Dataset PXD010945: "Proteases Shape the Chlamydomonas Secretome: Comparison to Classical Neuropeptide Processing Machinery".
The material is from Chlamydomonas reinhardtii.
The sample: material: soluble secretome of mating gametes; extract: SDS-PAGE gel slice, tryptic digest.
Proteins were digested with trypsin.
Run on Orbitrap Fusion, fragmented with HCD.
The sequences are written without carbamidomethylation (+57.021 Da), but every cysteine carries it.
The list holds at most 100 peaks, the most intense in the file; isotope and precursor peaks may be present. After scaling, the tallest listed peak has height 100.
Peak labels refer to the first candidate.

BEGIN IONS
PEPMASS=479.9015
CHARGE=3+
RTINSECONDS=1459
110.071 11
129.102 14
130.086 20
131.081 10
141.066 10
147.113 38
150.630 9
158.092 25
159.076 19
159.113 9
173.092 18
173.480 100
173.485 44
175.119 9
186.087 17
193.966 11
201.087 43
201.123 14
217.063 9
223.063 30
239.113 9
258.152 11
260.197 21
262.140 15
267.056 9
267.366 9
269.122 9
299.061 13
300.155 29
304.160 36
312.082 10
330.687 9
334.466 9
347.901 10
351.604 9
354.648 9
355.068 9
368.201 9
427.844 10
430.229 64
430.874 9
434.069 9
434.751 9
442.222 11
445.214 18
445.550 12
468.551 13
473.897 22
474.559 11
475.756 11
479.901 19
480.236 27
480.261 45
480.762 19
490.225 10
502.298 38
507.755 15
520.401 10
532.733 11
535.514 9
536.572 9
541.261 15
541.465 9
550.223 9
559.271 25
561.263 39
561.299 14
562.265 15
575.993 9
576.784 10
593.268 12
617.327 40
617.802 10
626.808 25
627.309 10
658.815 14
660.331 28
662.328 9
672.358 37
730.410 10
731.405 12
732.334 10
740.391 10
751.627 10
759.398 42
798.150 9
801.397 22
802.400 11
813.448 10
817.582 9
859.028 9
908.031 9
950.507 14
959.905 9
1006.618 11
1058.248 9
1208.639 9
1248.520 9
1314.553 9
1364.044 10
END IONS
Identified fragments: 617.327 y6; 502.298 y5; 147.113 y1; 480.236 precursor+++ iso1; 626.808 y11++; 158.092 a2; 473.897 precursor-H2O+++; 260.197 y2; 130.086 y1-NH3; 479.901 precursor+++; 186.087 b2; 507.755 y9++; 129.102 y1-H2O; 950.507 y9-CH4SO; 532.733 b10++; 110.071 imm(H); 475.756 y9-CH4SO++; 627.309 y11++ iso1; 813.448 y8-CH4SO; 617.802 y11-H2O++; 730.410 y7; 269.122 b3-H2O; 662.328 y12++; 354.648 b6++
Sequence: NATHHM[+15.9949]IN[+0.9840]GANLK (99%)
PTMs: oxidation on M6 and deamidation on N8
Calculated monoisotopic mass: 1436.6830 Da
Cleavages seen: 9 of 12
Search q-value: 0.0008
Protein: Phosphoglycerate dehydrogenase (CHLRE_07g344550v5, A0A2K3DKU5)
Organism: Chlamydomonas reinhardtii
Observed mass: 1436.683 Da
Order not shown by the fragments: T3-H4, H5-M6, G9-A10